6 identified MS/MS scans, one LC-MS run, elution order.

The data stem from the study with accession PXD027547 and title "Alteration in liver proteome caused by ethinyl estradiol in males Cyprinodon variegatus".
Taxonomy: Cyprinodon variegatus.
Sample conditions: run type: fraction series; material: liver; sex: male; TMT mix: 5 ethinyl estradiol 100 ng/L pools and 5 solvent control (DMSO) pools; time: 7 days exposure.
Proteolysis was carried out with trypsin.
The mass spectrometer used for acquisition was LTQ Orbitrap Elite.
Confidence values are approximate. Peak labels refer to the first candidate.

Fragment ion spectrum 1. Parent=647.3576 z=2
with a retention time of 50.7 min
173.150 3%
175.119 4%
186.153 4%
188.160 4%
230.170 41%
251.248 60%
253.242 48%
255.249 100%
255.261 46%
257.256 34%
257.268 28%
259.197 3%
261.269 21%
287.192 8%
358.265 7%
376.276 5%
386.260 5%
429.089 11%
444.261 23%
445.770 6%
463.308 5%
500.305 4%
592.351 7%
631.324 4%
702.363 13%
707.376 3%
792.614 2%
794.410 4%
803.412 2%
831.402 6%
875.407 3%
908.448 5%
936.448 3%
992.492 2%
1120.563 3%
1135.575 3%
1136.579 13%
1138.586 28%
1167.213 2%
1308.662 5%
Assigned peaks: y1+ +K[+229.1629] at 376.276, y2+ +S at 463.308, y3+ +E at 592.351, y4+ +D at 707.376, y5+ +S at 794.410, y6+ +N at 908.448, b1+ +[+229.1629]-G at 287.192, b2+ +V at 386.260, b3+ +N at 500.305, b5+ +SD at 702.363, b6+ +E at 831.402, a1+ at 259.197, a2+ at 358.265, a6+ at 803.412, tag ion at 230.170
Best hit: [+229.1629]-GVNSDESK[+229.1629], high, 90%
PTMs: a TMT 6/10/11-plex tag on the N-terminus and a TMT 6/10/11-plex tag on K8 | Formula: C48[13C]8H94N12[15N]2O20 | Source protein: HECT, UBA and WWE domain containing E3 ubiquitin protein ligase 1 (A0A3Q2GRE3) | Organism: Cyprinodon variegatus

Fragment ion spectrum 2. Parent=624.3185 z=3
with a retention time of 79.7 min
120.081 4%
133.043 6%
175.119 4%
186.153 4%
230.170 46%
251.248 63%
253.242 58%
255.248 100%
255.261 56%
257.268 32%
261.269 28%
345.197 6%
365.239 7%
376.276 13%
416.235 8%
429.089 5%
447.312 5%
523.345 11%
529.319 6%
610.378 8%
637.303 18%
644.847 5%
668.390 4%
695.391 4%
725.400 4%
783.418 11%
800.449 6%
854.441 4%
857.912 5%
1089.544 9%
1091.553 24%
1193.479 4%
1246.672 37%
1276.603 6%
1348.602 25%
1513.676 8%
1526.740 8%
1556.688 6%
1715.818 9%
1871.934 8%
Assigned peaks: y1+ +K[+229.1629] at 376.276, y2+ +F at 523.345, y4+ +GD at 695.391, y11+ at 1526.740, b1+ +[+229.1629]-D at 345.197, b2+ +A at 416.235, b3+ +I at 529.319, b5+ +RD at 800.449, b10+ at 1348.602, b4-NH3+ at 668.390, b5-NH3+ at 783.418, Imm-F at 120.081, Imm-C(cam) at 133.043, tag ion at 230.170
Best hit: [+229.1629]-DAIRDEC[+57.0215]SGDFK[+229.1629], very high, 99%
PTMs: a TMT 6/10/11-plex tag on the N-terminus, carbamidomethylation on C7 and a TMT 6/10/11-plex tag on K12 | Formula: C73[13C]8H129N19[15N]2O27S | Source protein: Annexin (A0A3Q2CQ09) | Organism: Cyprinodon variegatus

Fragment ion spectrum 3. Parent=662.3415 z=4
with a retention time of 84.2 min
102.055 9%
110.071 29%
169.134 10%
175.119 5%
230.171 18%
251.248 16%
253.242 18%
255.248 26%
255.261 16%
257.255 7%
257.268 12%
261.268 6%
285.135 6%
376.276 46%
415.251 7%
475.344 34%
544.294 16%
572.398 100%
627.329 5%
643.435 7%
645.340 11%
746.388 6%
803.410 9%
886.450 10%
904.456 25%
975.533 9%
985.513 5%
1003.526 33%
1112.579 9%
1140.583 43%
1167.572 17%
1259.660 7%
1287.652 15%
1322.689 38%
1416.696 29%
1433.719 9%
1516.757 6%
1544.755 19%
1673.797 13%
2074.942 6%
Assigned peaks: y1+ +K[+229.1629] at 376.276, y2+ +V at 475.344, y3+ +P at 572.398, y4+ +A at 643.435, b3+ +[+229.1629]-GAG at 415.251, b4+ +E at 544.294, b5+ +T at 645.340, b6+ +T at 746.388, b7+ +G at 803.410, b8+ +T at 904.456, b9+ +V at 1003.526, b10+ +H at 1140.583, b11+ +F at 1287.652, b12+ +E at 1416.696, b13+ +Q at 1544.755, b14+ +E at 1673.797, b18+ at 2074.942, b5-H2O+ at 627.329, b8-H2O+ at 886.450, b9-H2O+ at 985.513, a9+ at 975.533, a11+ at 1259.660, a13+ at 1516.757, HF internal at 285.135, Imm-E at 102.055, Imm-H at 110.071, tag ion at 230.171
Best hit: [+229.1629]-GAGETTGTVHFEQENESAPVK[+229.1629], very high, 99%
PTMs: a TMT 6/10/11-plex tag on the N-terminus and a TMT 6/10/11-plex tag on K21 | Formula: C108[13C]8H182N28[15N]2O40 | Source protein: Superoxide dismutase [Cu-Zn] (A0A3Q2EED7) | Organism: Cyprinodon variegatus

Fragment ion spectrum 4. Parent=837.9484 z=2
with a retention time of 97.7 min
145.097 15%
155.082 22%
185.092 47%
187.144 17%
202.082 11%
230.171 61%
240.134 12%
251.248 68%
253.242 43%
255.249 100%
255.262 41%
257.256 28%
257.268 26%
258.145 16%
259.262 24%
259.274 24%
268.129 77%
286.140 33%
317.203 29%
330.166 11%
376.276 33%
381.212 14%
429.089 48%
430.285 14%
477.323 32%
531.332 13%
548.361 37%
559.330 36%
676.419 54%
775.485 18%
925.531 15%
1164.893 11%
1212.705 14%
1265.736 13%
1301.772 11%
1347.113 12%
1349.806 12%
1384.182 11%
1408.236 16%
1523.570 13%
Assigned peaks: y1+ +K[+229.1629] at 376.276, y2+ +T at 477.323, y3+ +A at 548.361, y4+ +Q at 676.419, y5+ +V at 775.485, b2+ +[+42.0106]-AA at 185.092, b3+ +T at 286.140, y3-NH3+ at 531.332, b3-H2O+ at 268.129, b4-H2O+ at 381.212, a3+ at 258.145, TID internal at 330.166, tag ion at 230.171
Best hit: [+42.0106]-AATIDNSNAVQATK[+229.1629], very high, 99%
PTMs: acetylation on the N-terminus and a TMT 6/10/11-plex tag on K14 | Formula: C67[13C]4H120N19[15N]O26

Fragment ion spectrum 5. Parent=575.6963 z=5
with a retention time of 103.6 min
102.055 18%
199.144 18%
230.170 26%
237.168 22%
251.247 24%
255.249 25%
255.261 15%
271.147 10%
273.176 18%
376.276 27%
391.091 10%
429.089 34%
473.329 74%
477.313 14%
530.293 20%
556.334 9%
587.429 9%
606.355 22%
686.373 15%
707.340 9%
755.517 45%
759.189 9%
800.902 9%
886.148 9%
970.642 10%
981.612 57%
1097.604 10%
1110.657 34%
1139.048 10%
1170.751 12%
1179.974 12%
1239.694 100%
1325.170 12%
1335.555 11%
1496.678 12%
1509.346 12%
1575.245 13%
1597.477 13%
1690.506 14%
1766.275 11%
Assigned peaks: y1+ +K[+229.1629] at 376.276, y2+ +P at 473.329, y2++ at 237.168, b1+ +[+229.1629]-K[+229.1629] at 587.429, b3+ +PA at 755.517, b5+ +PE at 981.612, b6+ +E at 1110.657, b7+ +E at 1239.694, b10++ +MDD at 800.902, y9-NH3+ at 1097.604, DDC[+57.0215] internal at 391.091, Imm-E at 102.055, tag ion at 230.170
Best hit: [+229.1629]-K[+229.1629]PAPEEEMDDC[+57.0215]DAALAAEPK[+229.1629], high, 90%
PTMs: a TMT 6/10/11-plex tag on the N-terminus, a TMT 6/10/11-plex tag on K1, carbamidomethylation on C11 and a TMT 6/10/11-plex tag on K20 | Formula: C114[13C]12H203N26[15N]3O42S2 | Source protein: Eukaryotic translation elongation factor 1 gamma (A0A3Q2GQB4) | Organism: Cyprinodon variegatus

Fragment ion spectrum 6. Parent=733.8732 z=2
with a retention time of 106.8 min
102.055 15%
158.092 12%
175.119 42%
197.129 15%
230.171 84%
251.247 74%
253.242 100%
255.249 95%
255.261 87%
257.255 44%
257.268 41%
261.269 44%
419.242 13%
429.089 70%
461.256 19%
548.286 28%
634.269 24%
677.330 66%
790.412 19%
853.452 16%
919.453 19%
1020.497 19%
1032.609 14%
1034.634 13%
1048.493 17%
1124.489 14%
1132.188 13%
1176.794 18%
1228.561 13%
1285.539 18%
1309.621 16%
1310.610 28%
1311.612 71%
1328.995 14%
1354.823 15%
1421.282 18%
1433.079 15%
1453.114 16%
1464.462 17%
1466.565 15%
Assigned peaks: y1+ +R at 175.119, y3+ +IM at 419.242, b3+ +[+229.1629]-SSG at 461.256, b4+ +S at 548.286, b5+ +E at 677.330, b6+ +L at 790.412, b7+ +E at 919.453, b8+ +E at 1048.493, y1-NH3+ at 158.092, a8+ at 1020.497, Imm-E at 102.055, tag ion at 230.171
Best hit: [+229.1629]-SSGSELEEIMR, very high, 99%
PTMs: a TMT 6/10/11-plex tag on the N-terminus | Formula: C57[13C]4H104N15[15N]O23S | Source protein: Epidermal growth factor receptor kinase substrate 8-like protein 1 (A0A3Q2DGX3) | Organism: Cyprinodon variegatus